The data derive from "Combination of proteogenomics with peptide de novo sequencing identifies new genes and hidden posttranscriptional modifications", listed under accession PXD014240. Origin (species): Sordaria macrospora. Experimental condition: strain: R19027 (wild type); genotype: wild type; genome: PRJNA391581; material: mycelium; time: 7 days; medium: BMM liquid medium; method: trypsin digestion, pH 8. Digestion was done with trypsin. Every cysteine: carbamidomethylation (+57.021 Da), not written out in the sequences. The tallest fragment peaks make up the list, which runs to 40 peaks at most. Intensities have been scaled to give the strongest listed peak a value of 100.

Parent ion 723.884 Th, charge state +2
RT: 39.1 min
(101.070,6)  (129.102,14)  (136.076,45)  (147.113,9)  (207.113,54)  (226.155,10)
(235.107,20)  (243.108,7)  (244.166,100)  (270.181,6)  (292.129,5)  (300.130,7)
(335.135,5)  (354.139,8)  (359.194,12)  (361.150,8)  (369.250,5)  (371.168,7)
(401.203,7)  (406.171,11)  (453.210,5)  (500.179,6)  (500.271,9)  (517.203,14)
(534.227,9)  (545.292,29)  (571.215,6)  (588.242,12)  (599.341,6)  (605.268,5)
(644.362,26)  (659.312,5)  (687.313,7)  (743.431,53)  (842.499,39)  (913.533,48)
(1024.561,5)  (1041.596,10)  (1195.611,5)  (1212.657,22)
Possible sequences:
* AYGNQAVVVSVDPK | firm
Molecular formula: C64H103N17O21 | Matched intensity: 91% | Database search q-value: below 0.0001 | Source protein: Imidazole glycerol phosphate synthase hisHF (SMACR_06935, A0A8S8ZRT9) | Residues the ladder does not order: A1-Y2, S10-V11
Peaks accounted for:
101.070: imm Q
129.102: y1-H2O
136.076: imm Y
147.113: y1
207.113: a2
226.155: y2-H2O
235.107: b2
243.108: int NQ
244.166: y2
270.181: int AVV
292.129: b3
300.130: int GNQ
335.135: int YGN
359.194: y3
369.250: int AVVV
371.168: int GNQA
401.203: int VSVD
406.171: b4
517.203: b5-NH3
534.227: b5
545.292: y5
588.242: b6-NH3
605.268: b6
644.362: y6
687.313: b7-NH3
743.431: y7
842.499: y8
913.533: y9
1024.561: y10-NH3
1041.596: y10
1212.657: y12